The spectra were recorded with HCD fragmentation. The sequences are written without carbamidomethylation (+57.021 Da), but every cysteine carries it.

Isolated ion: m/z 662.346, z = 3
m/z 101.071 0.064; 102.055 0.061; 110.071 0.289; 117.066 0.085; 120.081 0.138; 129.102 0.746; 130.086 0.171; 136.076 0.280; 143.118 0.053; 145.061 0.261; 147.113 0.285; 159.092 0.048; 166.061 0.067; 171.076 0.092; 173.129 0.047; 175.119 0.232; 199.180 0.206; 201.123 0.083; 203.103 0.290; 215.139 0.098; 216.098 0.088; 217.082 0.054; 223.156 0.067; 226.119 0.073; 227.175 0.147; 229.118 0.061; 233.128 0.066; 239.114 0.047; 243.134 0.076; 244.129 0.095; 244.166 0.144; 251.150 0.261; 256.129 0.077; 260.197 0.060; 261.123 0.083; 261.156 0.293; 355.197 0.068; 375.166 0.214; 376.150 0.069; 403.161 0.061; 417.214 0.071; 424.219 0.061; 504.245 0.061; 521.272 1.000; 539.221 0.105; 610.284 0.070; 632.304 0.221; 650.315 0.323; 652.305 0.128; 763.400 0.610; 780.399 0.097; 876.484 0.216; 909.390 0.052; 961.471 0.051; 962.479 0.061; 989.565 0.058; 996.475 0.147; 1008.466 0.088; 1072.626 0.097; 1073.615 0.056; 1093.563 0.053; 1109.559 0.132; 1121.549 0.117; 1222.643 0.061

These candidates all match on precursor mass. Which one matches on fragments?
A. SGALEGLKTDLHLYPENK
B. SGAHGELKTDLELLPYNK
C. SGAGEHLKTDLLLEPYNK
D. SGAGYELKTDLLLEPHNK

C fits best. Per candidate, the matched b and y ions number 8 for A, 13 for B, 16 for C and 4 for D.

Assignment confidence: confident
Fragment annotation:
521.272 y4
129.102 y1-H2O
763.400 y6
650.315 y5
261.156 y2
110.071 immonium H
147.113 y1
136.076 immonium Y
145.061 b2
251.150 int HL
632.304 y5-H2O
876.484 y7
375.166 int PYN
199.180 int LL-CO
130.086 y1-NH3
227.175 int LL
996.475 b10
1109.559 b11
652.305 b7
539.221 b6
215.139 int LE-CO
780.399 b8
244.129 y2-NH3
216.098 b3
117.066 a2
261.123 int PY
201.123 int DL-CO
243.134 int LE
223.156 int HL-CO
233.128 int PY-CO
1222.643 b12
102.055 immonium E
424.219 y3
504.245 y4-NH3
229.118 int DL
989.565 y8
217.082 int TD